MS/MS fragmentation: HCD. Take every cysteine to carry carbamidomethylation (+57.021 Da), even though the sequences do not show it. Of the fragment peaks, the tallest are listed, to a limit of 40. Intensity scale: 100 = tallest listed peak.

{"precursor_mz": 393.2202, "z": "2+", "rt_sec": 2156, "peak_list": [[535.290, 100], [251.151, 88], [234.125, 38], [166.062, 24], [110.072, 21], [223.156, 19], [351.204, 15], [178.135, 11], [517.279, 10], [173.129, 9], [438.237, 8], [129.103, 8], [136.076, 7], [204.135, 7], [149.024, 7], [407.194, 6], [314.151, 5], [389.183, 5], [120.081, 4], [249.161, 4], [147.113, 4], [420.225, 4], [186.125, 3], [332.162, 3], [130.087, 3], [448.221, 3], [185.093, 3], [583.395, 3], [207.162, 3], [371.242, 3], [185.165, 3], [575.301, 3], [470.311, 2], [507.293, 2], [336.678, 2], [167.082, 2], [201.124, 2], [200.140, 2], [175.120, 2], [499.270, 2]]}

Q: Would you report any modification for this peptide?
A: No modifications to list.

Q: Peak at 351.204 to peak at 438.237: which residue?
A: They sit 87.033 apart, and that matches serine (S) (residue mass 87.032).

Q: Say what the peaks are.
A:
- 147.113: y1
- 204.135: y2
- 351.204: y3
- 438.237: y4
- 535.290: y5
- 336.678: y6 2+
- 251.151: b2
- 129.103: y1-H2O
- 130.087: y1-NH3
- 186.125: y2-H2O
- 420.225: y4-H2O
- 517.279: y5-H2O
- 223.156: a2
- 167.082: internal-PS-H2O
- 185.093: internal-PS
- 314.151: internal-PSF-H2O
- 332.162: internal-PSF
- 389.183: internal-PSFG
- 110.072: Imm-H
- 120.081: Imm-F

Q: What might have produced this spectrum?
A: LHPSFGK, probability 99%

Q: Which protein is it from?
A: Toll-like receptor 5 (TLR5, O60602), residues 162 to 168.